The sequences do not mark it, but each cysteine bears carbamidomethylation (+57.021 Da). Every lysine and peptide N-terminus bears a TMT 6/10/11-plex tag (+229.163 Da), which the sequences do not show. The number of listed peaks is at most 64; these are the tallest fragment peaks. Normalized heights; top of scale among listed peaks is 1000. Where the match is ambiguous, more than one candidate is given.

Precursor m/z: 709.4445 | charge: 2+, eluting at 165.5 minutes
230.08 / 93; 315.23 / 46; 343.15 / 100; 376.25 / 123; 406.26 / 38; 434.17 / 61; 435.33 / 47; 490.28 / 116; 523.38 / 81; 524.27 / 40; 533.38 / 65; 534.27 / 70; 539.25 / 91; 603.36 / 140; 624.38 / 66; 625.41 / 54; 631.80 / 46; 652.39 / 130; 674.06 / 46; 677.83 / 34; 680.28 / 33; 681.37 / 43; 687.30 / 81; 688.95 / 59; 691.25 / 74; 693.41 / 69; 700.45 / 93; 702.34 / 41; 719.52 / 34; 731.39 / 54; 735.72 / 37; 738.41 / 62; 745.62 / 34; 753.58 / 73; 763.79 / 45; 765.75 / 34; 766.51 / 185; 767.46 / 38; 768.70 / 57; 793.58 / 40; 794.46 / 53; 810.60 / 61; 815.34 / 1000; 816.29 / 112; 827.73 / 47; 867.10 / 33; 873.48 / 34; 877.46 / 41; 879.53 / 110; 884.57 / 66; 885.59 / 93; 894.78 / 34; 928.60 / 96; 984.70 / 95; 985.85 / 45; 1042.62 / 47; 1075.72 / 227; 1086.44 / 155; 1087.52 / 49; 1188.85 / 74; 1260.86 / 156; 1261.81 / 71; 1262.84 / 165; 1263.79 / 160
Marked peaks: {"a1": 315.23, "b1": 343.15, "y1": 376.25, "b2": 490.28, "y2": 539.25, "b3": 603.36, "y3": 652.39, "parent-H2O++": 700.45, "a4": 738.41, "b4": 766.51, "b4 13C": 767.46, "y4": 815.34, "y4 13C": 816.29, "b5": 879.53, "y5": 928.60, "b6": 1042.62, "y6": 1075.72}
Plausible peptides: {"LFIYLYK": 0.99}
Formula: C67[13C]8H114N10[15N]2O14 | Calculated mass: 1416.8787 Da | Cleavages seen: 6 of 6 | Protein match: WD repeat and FYVE domain-containing protein 3 (WDFY3, Q8IZQ1) | Protein positions: 768-774

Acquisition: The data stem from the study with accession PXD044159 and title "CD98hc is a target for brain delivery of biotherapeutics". In terms of species, the sample is from Homo sapiens. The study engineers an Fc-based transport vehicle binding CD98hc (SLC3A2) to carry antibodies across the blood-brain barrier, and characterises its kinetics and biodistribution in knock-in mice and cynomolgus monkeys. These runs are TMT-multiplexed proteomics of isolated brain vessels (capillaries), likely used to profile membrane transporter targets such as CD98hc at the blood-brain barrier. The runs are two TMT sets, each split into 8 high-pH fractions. The peptides result from digestion with trypsin. Run on Orbitrap Fusion, fragmented with CID. Fragments were measured at unit resolution, so match them within 0.5 m/z.